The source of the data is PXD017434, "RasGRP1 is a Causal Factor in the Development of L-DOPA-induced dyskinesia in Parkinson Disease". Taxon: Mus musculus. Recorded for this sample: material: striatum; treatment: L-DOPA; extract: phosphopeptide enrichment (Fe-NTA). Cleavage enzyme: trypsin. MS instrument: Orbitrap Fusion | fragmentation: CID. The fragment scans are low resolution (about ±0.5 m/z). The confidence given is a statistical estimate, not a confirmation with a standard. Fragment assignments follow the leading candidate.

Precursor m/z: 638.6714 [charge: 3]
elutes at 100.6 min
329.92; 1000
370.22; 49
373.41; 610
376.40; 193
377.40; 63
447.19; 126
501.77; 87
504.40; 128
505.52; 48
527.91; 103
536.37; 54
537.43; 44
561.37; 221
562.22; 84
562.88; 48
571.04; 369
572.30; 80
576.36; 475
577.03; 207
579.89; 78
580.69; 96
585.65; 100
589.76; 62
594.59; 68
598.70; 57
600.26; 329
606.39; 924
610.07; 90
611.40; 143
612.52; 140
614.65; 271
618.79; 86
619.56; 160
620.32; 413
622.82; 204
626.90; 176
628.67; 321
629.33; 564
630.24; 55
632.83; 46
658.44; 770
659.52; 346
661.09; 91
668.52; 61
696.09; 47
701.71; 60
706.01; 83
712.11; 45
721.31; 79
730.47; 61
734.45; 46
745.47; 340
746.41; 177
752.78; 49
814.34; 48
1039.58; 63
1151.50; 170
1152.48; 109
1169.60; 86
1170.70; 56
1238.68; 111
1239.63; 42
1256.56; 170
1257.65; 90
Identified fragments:
329.92 y5++
373.41 y6++
376.40 y1
377.40 y1 iso1
447.19 y2
501.77 y9++
504.40 y3
505.52 y3 iso1
536.37 b9-H3PO4++
561.37 y4
562.22 y4 iso1
576.36 b9-H2O++
579.89 b10-H3PO4++
606.39 precursor-H3PO4+++
628.67 b10++ or b11-H3PO4++
632.83 precursor-H2O+++
658.44 y5
659.52 y5 iso1
668.52 b11-H2O++
706.01 b12++
734.45 b13++
745.47 y6
746.41 y6 iso1
814.34 b6-H3PO4
1169.60 b9
1256.56 b10
1257.65 b10 iso1
Match: (tmt)-VESTS(ph)VGSISPGGAK(tmt)
Confidence in the match: tentative, 40%
Other contenders: (tmt)-VES(ph)TSVGSISPGGAK(tmt) (doubtful, 35%); (tmt)-VEST(ph)SVGSISPGGAK(tmt) (doubtful, 25%)
Localization is not certain.
Species: Mus musculus